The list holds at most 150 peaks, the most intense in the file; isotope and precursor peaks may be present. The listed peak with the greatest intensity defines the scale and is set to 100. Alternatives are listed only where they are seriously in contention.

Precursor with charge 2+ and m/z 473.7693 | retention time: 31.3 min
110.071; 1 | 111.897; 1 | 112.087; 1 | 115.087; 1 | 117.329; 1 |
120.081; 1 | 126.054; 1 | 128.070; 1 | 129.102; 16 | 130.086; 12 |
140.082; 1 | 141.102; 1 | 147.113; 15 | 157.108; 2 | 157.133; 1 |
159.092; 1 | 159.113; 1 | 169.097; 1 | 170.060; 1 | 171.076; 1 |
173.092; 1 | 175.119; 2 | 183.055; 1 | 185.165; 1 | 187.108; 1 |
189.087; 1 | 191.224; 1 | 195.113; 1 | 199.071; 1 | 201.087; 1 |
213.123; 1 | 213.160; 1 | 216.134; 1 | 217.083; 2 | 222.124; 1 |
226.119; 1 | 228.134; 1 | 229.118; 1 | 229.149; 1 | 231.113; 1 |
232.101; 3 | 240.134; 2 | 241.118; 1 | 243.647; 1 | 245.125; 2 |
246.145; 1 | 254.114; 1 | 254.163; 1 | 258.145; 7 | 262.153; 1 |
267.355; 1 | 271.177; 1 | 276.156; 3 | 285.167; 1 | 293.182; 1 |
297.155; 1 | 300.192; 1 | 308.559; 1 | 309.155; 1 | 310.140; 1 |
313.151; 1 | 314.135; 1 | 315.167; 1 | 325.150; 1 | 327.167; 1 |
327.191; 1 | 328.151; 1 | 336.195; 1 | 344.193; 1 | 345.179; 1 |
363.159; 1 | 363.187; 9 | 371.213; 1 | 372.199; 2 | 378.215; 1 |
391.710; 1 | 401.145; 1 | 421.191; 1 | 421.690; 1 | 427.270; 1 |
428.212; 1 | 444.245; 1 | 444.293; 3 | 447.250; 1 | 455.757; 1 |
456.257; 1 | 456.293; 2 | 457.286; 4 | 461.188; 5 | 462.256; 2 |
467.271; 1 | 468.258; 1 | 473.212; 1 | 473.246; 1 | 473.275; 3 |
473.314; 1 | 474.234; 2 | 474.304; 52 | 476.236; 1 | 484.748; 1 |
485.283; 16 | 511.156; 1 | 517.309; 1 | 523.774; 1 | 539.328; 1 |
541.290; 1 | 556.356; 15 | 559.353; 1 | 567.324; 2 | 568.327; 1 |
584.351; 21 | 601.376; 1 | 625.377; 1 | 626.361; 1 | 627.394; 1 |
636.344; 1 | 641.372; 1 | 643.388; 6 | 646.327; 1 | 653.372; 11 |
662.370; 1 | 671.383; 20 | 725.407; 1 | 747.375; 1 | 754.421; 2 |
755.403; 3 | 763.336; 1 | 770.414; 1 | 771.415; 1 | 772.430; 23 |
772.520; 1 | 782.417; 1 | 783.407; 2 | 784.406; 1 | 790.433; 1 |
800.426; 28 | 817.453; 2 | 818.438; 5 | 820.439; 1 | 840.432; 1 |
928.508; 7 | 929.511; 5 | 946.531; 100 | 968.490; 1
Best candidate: RQSLVSEK
Probability: 99%
Modified residues: none
Monoisotopic mass: 945.5243 Da
Error: -0.3 ppm
Intensity explained: 70%
Backbone bonds with an ion: 7 of 7
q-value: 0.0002
Termini: one end was not made by the enzyme
Stretches of unproven order: none
Interpreted peaks: 112.087 [immonium R-NH3], 129.102 [y1-H2O], 130.086 [y1-NH3], 147.113 [y1], 159.113 [int VS-CO], 169.097 [int VS-H2O], 185.165 [int LV-CO], 187.108 [int VS], 189.087 [int SE-CO], 199.071 [int SE-H2O], 213.160 [int LV], 217.083 [int SE], 258.145 [y2-H2O], 276.156 [y2], 285.167 [b2], 300.192 [int SLV], 327.191 [b6-H2O++], 336.195 [b6++], 345.179 [y3-H2O], 363.187 [y3], 372.199 [b3], 391.710 [b7-H2O++], 444.245 [y4-H2O], 457.286 [a4], 462.256 [y4], 467.271 [b4-H2O], 468.258 [b4-NH3], 485.283 [b4], 556.356 [a5], 567.324 [b5-NH3], 568.327 [b5-NH3 isotope], 584.351 [b5], 643.388 [a6], 653.372 [b6-H2O], 662.370 [y6], 671.383 [b6], 772.430 [a7], 782.417 [b7-H2O], 783.407 [b7-NH3], 784.406 [b7-NH3 isotope], 790.433 [y7], 800.426 [b7], 946.531 [precursor]

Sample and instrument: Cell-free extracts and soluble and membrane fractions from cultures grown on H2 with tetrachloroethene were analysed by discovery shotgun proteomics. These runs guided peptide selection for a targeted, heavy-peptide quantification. Proteins were cut into peptides with trypsin. Spectrometer: Orbitrap Exploris 480.